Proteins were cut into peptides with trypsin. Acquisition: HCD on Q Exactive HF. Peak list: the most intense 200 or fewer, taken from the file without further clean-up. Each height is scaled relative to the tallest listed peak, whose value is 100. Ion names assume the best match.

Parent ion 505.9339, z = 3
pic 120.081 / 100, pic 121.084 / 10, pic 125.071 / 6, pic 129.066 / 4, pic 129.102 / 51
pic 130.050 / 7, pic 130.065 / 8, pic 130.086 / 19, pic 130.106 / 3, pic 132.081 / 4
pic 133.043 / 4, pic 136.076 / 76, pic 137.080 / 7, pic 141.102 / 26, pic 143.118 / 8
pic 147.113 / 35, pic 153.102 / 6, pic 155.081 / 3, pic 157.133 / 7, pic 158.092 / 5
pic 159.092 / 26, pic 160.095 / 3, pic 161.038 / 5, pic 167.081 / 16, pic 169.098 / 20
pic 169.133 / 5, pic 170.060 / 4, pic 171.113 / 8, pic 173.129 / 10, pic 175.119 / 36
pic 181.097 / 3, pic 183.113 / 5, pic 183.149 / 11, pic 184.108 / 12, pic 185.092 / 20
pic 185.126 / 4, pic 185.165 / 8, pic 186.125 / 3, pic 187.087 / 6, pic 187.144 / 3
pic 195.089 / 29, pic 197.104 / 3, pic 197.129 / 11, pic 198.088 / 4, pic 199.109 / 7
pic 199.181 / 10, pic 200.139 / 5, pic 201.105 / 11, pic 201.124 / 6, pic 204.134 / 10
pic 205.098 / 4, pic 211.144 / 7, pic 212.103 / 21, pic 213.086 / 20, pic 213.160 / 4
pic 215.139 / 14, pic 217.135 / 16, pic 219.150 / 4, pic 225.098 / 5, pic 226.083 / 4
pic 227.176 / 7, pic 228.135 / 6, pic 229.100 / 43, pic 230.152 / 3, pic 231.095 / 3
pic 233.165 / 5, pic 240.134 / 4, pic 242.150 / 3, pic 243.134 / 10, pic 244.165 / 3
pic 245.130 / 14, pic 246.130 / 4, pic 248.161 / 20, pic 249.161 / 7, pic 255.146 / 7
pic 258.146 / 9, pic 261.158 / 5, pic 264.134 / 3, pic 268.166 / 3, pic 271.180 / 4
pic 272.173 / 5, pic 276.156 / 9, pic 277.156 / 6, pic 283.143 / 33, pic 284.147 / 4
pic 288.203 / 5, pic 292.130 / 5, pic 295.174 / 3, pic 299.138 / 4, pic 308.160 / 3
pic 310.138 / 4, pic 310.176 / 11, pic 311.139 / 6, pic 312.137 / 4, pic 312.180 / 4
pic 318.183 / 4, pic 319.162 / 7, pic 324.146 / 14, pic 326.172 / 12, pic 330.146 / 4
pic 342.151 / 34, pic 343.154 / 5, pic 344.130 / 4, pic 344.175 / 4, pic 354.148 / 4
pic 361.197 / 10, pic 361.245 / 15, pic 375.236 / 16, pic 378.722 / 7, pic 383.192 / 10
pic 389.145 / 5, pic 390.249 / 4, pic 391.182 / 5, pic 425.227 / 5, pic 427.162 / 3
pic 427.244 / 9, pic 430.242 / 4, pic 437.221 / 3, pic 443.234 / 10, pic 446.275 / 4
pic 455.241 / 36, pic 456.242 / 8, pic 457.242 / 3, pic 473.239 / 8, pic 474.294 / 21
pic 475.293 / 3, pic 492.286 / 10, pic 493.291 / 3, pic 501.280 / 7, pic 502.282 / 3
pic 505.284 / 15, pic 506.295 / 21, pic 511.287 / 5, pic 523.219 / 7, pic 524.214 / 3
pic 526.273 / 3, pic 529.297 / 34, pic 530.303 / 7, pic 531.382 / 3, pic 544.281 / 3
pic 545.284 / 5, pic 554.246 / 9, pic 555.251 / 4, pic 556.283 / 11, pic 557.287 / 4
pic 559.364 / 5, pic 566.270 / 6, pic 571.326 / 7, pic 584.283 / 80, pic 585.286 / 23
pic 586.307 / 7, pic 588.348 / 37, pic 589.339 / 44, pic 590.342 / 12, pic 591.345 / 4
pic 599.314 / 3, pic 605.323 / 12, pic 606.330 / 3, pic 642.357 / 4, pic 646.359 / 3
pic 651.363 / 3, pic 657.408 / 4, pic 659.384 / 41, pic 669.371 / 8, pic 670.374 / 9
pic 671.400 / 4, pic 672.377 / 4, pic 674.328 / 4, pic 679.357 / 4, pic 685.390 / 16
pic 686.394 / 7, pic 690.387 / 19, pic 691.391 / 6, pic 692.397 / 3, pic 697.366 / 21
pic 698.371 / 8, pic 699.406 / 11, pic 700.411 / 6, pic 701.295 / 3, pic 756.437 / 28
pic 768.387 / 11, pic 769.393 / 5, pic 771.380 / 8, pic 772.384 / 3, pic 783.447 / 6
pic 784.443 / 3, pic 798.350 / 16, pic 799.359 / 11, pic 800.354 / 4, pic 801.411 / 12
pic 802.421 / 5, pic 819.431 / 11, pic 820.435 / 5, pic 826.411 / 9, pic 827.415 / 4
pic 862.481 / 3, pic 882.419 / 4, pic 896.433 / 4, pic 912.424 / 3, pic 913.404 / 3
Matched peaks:
147.113 y1
248.161 y2
361.245 y3
492.286 y4
589.339 y5
295.174 y5²⁺
690.387 y6
819.431 y7
195.089 b2
455.241 b4
584.283 b5
697.366 b6
826.411 b7
129.102 y1-H2O
130.086 y1-NH3
230.152 y2-H2O
571.326 y5-H2O
672.377 y6-H2O
324.146 b3-H2O
566.270 b5-H2O
679.357 b6-H2O
427.244 a4
669.371 a6
312.137 internal-TPM-H2O
318.183 internal-GFL
330.146 internal-TPM
443.234 internal-TPML
120.081 immonium F
121.084 immonium F M+1
456.242 b4 M+1
457.242 b4 M+2
493.291 y4 M+1
585.286 b5 M+1
590.342 y5 M+1
591.345 y5 M+2
691.391 y6 M+1
692.397 y6 M+2
698.371 b6 M+1
820.435 y7 M+1
827.415 b7 M+1
Candidate peptides:
1) HGFLEIETPMLTK (prob. 0.99)
Formula: C69H110N16O20S | Intensity explained: 32% | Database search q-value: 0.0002 | Neutral mass: 1514.780 Da